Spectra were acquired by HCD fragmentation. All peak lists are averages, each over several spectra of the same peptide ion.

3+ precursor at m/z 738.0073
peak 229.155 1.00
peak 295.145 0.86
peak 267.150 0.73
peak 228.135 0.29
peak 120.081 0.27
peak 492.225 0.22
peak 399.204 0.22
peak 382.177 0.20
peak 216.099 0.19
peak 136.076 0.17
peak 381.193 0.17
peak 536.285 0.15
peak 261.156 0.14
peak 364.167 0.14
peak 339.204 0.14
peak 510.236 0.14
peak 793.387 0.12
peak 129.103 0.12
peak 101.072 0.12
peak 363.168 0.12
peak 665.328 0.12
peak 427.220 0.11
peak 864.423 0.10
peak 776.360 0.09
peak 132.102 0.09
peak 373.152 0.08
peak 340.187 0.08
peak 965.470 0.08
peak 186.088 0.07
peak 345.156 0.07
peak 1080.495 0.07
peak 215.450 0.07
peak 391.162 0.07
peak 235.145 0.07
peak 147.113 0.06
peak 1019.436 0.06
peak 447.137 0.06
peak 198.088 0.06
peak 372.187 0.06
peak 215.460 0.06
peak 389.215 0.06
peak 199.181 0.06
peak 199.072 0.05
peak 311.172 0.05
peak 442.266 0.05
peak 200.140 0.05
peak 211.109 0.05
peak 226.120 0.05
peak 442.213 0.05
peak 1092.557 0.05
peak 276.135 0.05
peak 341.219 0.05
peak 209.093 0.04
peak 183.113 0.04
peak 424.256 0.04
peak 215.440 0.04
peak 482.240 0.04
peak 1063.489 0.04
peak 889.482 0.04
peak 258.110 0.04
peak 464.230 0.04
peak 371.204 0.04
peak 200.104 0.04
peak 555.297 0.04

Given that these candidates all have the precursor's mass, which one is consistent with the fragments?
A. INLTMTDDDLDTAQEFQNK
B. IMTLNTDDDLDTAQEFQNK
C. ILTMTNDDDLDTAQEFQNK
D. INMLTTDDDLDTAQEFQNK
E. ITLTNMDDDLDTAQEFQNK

The answer is A, INLTMTDDDLDTAQEFQNK.

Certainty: near certain, 99%
Fragment matches:
- 147.113: y1
- 261.156: y2
- 389.215: y3
- 536.285: y4
- 665.328: y5
- 793.387: y6
- 864.423: y7
- 965.470: y8
- 1080.495: y9
- 228.135: b2
- 341.219: b3
- 442.266: b4
- 1019.436: b9
- 129.103: y1-H2O
- 371.204: y3-H2O
- 372.187: y3-NH3
- 776.360: y6-NH3
- 211.109: b2-NH3
- 424.256: b4-H2O
- 555.297: b5-H2O
- 200.140: a2
- 447.137: internal TDDD
- 101.072: imm. Q
- 120.081: imm. F